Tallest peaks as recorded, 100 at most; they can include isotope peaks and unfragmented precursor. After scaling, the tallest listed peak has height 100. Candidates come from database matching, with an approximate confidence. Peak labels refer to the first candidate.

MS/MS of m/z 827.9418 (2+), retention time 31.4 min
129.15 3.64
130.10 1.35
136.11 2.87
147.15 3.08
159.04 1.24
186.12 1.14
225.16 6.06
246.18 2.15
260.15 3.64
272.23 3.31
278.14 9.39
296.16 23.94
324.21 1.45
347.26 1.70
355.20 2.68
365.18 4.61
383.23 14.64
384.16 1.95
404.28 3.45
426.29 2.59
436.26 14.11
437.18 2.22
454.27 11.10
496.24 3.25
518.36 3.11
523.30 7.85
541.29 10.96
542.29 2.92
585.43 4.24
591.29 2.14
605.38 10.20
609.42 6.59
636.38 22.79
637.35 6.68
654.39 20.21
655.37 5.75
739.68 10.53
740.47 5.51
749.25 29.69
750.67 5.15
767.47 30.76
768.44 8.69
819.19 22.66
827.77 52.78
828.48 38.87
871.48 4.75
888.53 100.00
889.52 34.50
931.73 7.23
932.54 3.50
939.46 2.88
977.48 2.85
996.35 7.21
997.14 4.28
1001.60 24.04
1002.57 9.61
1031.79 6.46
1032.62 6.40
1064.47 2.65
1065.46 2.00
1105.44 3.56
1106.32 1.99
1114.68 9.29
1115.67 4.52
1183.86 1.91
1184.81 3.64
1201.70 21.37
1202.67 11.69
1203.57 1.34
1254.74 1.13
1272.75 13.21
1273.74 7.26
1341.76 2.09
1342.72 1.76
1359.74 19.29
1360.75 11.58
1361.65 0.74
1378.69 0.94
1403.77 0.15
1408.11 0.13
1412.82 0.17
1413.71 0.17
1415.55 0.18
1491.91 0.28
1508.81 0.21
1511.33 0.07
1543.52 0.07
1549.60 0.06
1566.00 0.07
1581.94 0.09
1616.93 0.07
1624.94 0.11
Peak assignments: y1 (147.15), y2 (260.15), y3 (347.26), y4 (404.28), y5 (518.36), y6 (605.38), y9 (888.53), y10 (1001.60), y11 (1114.68), y12 (1201.70), y13 (1272.75), y14 (1359.74), y15^2+ (749.25), b3 (296.16), b4 (383.23), b5 (454.27), b6 (541.29), b7 (654.39), b8 (767.47), b16 (1508.81), y1-18 (129.15), y9-17 (871.48), y12-17 (1184.81), y13-18 (1254.74), y14-18 (1341.76), b3-18 (278.14), b4-18 (365.18), b5-18 (436.26), b6-18 (523.30), b7-18 (636.38), a4 (355.20), a5 (426.29), precursor-18^2+ (819.19), b4 iso1 (384.16), b6 iso1 (542.29), b7 iso1 (655.37), b8 iso1 (768.44), y9 iso1 (889.52), y10 iso1 (1002.57), y11 iso1 (1115.67), y12 iso1 (1202.67), y13 iso1 (1273.74), y14 iso1 (1360.75)
Assignment: SAHSASLIPSVSNGSLK
Probability correct: 99%
Competing matches: none
Modifications: none | Chemical formula: C70H119N21O25 | Monoisotopic mass: 1653.8686 Da | Mass error: +0.3 ppm | Intensity explained: 72% | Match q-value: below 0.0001 | Neutral mass: 1653.869 Da | Stretches of unproven order: S1-A2, P9-V11

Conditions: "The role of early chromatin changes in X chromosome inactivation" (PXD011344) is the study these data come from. The sample analysed here came from Mus musculus. Experimental condition: strain: TX1072 female embryonic stem cell line or derived clone; material: embryonic stem cell nuclear extract; extract: anti-FLAG immunoprecipitation, on-bead digest. Protein digestion was performed with trypsin. Fragmentation was carried out by HCD, with Orbitrap Fusion as the instrument. Fragment tolerance: 0.5 m/z.